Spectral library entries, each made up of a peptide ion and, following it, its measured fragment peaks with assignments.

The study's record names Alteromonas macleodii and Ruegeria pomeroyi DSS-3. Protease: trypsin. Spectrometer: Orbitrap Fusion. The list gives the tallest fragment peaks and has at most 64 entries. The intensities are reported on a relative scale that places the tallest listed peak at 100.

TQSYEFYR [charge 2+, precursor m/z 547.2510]
864.3876/100 y6
230.1133/32 b2
485.2506/25 y3
777.3557/23 y5
614.2927/22 y4
195.0763/20
175.1189/19 y1
975.4200/13 y7-NH3
321.1555/10 y2-NH3
223.1075/9 int SY-CO
338.1819/9 y2
380.1442/9 int SYE
251.1023/8 int SY
487.7219/7 y7-H2O²⁺
468.2249/6 y3-NH3
213.0869/5 b2-NH3
317.1454/5 b3
178.0497/5
158.0923/5 y1-NH3
212.1029/5 b2-H2O
596.2803/5 y4-H2O
293.1127/5 int YE
299.1348/5 b3-H2O
508.2125/4
283.1431/4 int FY-CO
282.1082/4
846.3761/4 y6-H2O
202.1184/4 a2
206.0922/3
597.2764/2
527.2131/2 int SYEF
316.1288/2
311.1389/2 int FY
992.4468/2 y7
277.1178/2 int EF
499.2099/2
374.1344/2
478.7149/2
198.0873/2
440.1804/2 int YEF
362.1339/2 int SYE-H2O
186.0872/2
169.0605/2
238.0822/2
239.0656/2
300.1153/2 b3-NH3
491.1772/2
249.1228/2 int EF-CO
834.3752/1
191.1175/1
211.0712/1
507.7206/1
265.1186/1 int YE-CO
760.3304/1 y5-NH3
957.4053/1
344.1219/1
199.0712/1
185.0914/1
252.1017/1
188.0707/1
402.1288/1
168.0651/1
256.0918/1
509.2080/1
ID confidence: very strong